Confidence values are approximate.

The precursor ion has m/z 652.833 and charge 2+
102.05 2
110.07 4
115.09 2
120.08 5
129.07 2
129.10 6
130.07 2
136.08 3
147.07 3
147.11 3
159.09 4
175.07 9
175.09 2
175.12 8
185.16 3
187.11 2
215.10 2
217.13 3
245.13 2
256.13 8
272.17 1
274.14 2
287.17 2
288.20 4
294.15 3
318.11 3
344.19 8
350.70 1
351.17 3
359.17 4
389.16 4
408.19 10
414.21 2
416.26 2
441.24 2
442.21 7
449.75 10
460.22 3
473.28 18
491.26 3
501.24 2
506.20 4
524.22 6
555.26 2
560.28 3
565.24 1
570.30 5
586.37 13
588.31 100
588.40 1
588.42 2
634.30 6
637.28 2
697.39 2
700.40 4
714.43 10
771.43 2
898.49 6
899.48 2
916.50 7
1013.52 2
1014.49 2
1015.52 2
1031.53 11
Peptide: SSVDW(ox)QIGQLR 90%
Mods: oxidation on W5
Chemical formula: C56H89N17O19
Monoisotopic mass: 1303.6521 Da
Cleavages seen: 9 of 10
Protein: Argininosuccinate lyase (ASL, Q3SZJ0)
Location: 446-456
Precursor neutral mass: 1303.651 Da
Order not fixed by the main ion series: none
Peaks accounted for: 147.07 is a(2)+, 159.09 is immonium W, 175.07 is b(2)+, 175.12 is y(1)+, 256.13 is b(3)-H2O+, 274.14 is b(3)+, 288.20 is y(2)+, 389.16 is b(4)+, 416.26 is y(3)+, 473.28 is y(4)+, 501.24 is internal W(ox)QIG, 586.37 is y(5)+, 697.39 is y(6)-NH3+, 714.43 is y(6)+, 899.48 is y(7)-NH3+, 916.50 is y(7)+, 1013.52 is y(8)-H2O+, 1014.49 is y(8)-NH3+, 1031.53 is y(8)+

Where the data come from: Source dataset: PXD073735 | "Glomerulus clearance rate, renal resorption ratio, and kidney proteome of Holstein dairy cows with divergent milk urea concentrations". Organism: Bos taurus. Sample details: strain: German Holstein; material: kidney cortex and medulla; medium: total mixed ration, 15% crude protein. The peptides come from proteins digested with trypsin. Acquired on Q Exactive HF.